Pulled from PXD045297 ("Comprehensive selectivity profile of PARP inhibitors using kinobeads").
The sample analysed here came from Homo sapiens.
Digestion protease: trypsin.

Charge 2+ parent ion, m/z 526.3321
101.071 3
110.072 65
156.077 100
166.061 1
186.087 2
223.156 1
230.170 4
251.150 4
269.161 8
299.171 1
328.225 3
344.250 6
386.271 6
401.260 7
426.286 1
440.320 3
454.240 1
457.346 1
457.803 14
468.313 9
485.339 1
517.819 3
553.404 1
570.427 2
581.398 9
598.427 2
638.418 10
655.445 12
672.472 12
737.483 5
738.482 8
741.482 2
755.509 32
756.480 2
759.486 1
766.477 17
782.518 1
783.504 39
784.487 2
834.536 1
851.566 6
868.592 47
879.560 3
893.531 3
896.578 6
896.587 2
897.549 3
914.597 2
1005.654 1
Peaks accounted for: {"y1": 156.077, "y2": 269.161, "y4": 454.240, "b1": 386.271, "b2": 485.339, "b3": 598.427, "b4": 655.445, "b4²⁺": 328.225, "b5": 783.504, "b6": 896.587, "y2-H2O": 251.150, "b2-NH3": 468.313, "b3-NH3": 581.398, "b4-NH3": 638.418, "b5-NH3": 766.477, "b6-NH3": 879.560, "a2": 457.346, "a3": 570.427, "a5": 755.509, "a6": 868.592, "parent-NH3²⁺": 517.819, "internal GQ": 186.087, "internal LGQ": 299.171, "imm(Q)": 101.071, "imm(H)": 110.072, "whole tag": 230.170}
Sequence: (tmt)-RVLGQLH
P(correct): 99%
Modifications: a TMT 6/10/11-plex tag on the N-terminus
Formula: C44[13C]4H83N14[15N]O11
Mass error: -0.4 ppm
Explained intensity: 81%
Bond coverage: 6 of 6
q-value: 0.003
Order not fixed by the main ion series: none